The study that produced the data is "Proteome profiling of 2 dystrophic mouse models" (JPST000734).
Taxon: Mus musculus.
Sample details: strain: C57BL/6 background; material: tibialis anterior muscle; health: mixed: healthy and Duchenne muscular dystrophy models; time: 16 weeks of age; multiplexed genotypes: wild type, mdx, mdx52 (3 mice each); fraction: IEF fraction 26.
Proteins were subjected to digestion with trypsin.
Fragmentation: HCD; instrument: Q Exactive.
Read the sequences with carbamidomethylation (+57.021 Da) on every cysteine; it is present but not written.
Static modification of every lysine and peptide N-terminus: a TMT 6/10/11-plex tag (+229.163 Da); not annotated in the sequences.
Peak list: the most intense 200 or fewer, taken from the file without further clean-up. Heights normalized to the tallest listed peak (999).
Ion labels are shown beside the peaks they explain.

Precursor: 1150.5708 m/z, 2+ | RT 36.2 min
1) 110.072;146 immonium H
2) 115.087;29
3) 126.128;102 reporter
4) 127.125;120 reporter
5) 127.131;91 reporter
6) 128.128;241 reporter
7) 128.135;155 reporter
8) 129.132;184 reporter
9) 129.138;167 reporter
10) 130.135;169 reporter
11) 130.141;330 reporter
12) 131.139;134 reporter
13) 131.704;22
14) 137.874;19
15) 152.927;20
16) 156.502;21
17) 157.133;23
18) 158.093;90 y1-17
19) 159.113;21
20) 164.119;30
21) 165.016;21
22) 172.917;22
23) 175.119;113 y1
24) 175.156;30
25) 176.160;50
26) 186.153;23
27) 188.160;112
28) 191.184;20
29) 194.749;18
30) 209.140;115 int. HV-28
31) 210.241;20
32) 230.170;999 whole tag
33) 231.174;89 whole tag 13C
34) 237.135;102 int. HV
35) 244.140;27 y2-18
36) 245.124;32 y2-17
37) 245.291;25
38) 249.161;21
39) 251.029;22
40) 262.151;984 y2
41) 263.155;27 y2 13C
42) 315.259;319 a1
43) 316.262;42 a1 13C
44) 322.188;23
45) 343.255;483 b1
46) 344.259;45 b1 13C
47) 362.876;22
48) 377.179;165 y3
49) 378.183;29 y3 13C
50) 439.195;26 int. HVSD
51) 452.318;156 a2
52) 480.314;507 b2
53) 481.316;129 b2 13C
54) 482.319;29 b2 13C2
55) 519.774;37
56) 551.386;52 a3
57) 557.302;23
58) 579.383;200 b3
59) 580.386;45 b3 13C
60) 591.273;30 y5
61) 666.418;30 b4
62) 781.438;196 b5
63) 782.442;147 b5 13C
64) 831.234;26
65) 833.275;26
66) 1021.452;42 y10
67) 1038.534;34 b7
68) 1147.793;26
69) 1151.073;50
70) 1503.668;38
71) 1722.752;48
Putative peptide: IHVSDQELQSANASVDDSR
Chance of being right: 0.99
Alternative assignments: none close
Elemental formula: C91[13C]4H155N28[15N]O37 | Calculated mass: 2299.1243 Da | Mass error: +1.2 ppm | Share of listed intensity explained: 89% | From protein: Ubiquitin-like modifier-activating enzyme 1 (Uba1, Q02053) | Species: Mus musculus | Measured neutral mass: 2299.127 Da